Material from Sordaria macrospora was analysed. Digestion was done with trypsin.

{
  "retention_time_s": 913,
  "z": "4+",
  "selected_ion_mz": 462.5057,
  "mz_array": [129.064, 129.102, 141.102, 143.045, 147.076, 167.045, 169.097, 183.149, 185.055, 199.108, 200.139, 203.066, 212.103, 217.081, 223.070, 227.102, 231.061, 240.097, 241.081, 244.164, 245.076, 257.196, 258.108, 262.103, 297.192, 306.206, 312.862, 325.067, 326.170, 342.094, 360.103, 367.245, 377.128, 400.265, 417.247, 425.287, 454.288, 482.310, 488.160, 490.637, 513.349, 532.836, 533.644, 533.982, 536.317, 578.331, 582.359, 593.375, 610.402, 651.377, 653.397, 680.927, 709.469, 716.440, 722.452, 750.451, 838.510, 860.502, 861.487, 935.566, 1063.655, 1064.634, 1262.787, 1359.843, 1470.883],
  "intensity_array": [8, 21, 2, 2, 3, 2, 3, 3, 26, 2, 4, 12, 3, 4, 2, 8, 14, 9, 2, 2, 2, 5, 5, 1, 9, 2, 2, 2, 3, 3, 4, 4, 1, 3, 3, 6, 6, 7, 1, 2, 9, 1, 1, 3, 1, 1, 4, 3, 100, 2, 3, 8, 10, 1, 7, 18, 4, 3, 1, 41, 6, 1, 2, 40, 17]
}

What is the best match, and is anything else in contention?
DDEQPAKKPEVPLRPK [0.99]

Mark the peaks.
y2 +PK: 244.164
y3 +R: 400.265
y4 +L: 513.349
y5 +P: 610.402
y6 +V: 709.469
y7 +E: 838.510
y8 +P: 935.566
y9 +K: 1063.655
y11 +AK: 1262.787
y12 +P: 1359.843
b2 +DD: 231.061
b3 +E: 360.103
b4 +Q: 488.160
y1-H2O: 129.102
y5-NH3: 593.375
y5-NH3²⁺: 297.192
y13-NH3: 1470.883
b3-H2O: 342.094
a2: 203.066
internal PA-CO: 141.102
internal PA: 169.097
internal PE-CO: 199.108
internal AK: 200.139
internal DE-CO: 217.081
internal PE: 227.102
internal EQ-H2O: 240.097
internal DE: 245.076
internal KK: 257.196
internal EQ: 258.108
internal PEV: 326.170
internal PLR: 367.245
internal PAKK: 425.287
internal PAKKPE: 651.377

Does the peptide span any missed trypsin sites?
Yes; the enzyme missed 1, after K7.

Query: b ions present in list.
b2, b3 and b4.